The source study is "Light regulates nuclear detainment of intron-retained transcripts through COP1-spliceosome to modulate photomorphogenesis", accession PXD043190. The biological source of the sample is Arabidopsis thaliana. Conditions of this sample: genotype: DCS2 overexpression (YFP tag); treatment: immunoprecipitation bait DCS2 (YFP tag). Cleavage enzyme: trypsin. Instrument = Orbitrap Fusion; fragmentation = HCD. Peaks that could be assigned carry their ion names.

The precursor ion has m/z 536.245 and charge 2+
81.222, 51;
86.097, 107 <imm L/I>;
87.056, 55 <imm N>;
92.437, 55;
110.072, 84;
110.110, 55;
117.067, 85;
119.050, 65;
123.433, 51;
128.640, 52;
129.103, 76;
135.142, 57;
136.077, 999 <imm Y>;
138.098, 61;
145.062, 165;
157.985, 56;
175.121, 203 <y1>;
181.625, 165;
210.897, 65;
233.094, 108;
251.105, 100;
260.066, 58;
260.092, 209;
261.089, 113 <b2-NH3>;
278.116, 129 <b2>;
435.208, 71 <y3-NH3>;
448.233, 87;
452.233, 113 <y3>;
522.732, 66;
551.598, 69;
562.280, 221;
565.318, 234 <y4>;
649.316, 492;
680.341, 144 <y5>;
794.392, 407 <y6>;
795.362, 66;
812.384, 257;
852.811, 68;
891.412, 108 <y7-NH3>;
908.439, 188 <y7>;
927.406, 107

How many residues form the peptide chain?
Number of residues: 8.

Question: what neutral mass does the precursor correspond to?
Taking the proton mass 1.00728 off the m/z and then multiplying by 2 gives 1070.475 Da.

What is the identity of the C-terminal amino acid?
Arginine [R].

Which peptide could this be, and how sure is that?
YNNDLNYR 99%